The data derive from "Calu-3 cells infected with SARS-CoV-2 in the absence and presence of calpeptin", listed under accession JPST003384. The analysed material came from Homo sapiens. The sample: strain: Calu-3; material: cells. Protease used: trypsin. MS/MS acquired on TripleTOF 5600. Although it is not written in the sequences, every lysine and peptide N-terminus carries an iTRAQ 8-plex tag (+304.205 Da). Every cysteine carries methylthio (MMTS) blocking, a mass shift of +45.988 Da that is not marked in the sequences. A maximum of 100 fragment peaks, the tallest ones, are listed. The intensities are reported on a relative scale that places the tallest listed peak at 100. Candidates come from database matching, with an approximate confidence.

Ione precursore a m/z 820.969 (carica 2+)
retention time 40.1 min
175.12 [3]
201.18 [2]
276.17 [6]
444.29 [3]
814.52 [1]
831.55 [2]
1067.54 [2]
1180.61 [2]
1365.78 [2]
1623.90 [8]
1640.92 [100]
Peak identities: {"175.12": "y1", "276.17": "y2", "1067.54": "y9", "1180.61": "y10", "831.55": "b5", "1365.78": "b9", "814.52": "b5-NH3", "1640.92": "prec"}
Suggested sequence: RISGLIYEETR
Conf.: fairly confident
PTMs: only the fixed ones
Molecular formula: C65[13C]7H121N20[15N]O22
Theoretical neutral mass: 1639.9200 Da
Intensity explained: 90%
Bonds covered: 5 of 10
Source protein: Histone H4 (H4C1, P62805)
Position in protein: 46-56
Neutral mass: 1639.923 Da
Order not fixed by the main ion series: S3-L5, I6-E9